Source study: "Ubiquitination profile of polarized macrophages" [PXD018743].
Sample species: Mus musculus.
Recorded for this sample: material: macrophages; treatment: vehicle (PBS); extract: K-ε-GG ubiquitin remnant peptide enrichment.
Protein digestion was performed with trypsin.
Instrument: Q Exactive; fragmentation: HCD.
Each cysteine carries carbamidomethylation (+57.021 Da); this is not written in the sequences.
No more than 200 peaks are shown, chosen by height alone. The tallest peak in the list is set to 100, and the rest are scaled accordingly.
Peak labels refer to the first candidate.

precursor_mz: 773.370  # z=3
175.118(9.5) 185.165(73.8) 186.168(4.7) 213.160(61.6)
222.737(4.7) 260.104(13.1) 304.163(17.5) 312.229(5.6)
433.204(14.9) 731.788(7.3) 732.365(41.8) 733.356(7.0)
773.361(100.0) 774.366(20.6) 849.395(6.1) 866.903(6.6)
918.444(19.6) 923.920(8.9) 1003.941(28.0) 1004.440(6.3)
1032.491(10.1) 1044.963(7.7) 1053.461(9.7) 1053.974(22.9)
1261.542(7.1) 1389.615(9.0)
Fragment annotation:
y1: 175.118
y2: 304.163
y3: 433.204
y5: 732.365
y6: 918.444
y7: 1032.491
y10: 1389.615
y12 2+: 866.903
y13 2+: 923.920
y14 2+: 1003.941
b2: 213.160
b3: 312.229
y15-NH3 2+: 1044.963
a2: 185.165
VC internal: 260.104
a2 iso1: 186.168
y14 2+ iso1: 1004.440
Top hit: VIVCNTK[GG]QDNNWGK[GG]EER
Probability correct: 50%
Competing matches: none in contention
Neutral mass: 2317.088 Da